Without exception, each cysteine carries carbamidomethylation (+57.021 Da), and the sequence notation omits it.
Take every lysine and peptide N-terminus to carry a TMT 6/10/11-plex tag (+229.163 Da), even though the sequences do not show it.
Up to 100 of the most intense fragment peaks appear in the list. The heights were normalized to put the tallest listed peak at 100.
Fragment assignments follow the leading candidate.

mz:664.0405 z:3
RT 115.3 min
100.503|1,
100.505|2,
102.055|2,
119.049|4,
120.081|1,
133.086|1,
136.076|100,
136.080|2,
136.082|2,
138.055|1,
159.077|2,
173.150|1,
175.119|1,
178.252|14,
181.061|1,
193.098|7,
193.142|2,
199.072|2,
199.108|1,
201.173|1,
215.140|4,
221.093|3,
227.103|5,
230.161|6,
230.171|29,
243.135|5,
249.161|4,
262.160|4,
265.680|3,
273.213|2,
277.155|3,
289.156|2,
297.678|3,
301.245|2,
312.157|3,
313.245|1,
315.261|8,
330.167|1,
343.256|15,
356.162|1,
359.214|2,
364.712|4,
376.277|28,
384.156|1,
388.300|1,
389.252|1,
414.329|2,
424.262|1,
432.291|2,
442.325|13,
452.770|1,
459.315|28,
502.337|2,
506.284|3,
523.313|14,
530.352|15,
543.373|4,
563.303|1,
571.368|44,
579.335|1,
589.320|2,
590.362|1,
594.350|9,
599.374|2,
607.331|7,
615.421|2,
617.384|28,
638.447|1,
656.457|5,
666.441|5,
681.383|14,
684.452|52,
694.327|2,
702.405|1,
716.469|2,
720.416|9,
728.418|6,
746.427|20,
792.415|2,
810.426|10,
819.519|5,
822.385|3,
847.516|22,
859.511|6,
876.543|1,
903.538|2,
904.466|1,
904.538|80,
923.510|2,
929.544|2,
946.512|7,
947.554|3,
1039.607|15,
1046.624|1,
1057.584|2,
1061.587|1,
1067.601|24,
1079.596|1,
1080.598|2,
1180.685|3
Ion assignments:
E immonium 102.055
Y immonium 136.076
int(SA) 159.077
int(YG-CO) 193.098
int(EL-CO) 215.140
int(YG) 221.093
y2-CH4SO²⁺ 230.161
whole tag 230.171
int(EL) 243.135
int(LY-CO) 249.161
y2²⁺ 262.160
y3-CH4SO²⁺ 265.680
int(LY) 277.155
y3²⁺ 297.678
int(LES-H2O) 312.157
a1 315.261
int(LES) 330.167
b1 343.256
y1 376.277
int(YGY) 384.156
a2 414.329
b2 442.325
y2-CH4SO 459.315
y2-NH3 506.284
y2 523.313
y3-CH4SO 530.352
a3 543.373
b3 571.368
y3 594.350
y4-CH4SO 617.384
a4 656.457
b4-H2O 666.441
y4 681.383
b4 684.452
y5-CH4SO 746.427
y5-H2O 792.415
y5 810.426
a5 819.519
b5 847.516
y6-CH4SO 859.511
a6 876.543
b6 904.538
y6 923.510
a7 1039.607
b7 1067.601
y8-CH4SO 1079.596
b8 1180.685
Hits:
- IVELYGYLESAM(ox)K 99%
Modifications: oxidation on M12 | Chemical formula: C86[13C]8H150N16[15N]2O26S | Calculated monoisotopic mass: 1989.0898 Da | Backbone bonds with an ion: 12 of 12 | Neutral mass: 1989.100 Da | Order not shown by the fragments: none

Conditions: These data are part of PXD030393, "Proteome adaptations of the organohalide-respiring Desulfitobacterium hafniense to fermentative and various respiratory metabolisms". Organism(s): Desulfitobacterium hafniense DCB-2. The protein sample was treated with trypsin for digestion. Run on Orbitrap Fusion Lumos, fragmented with HCD.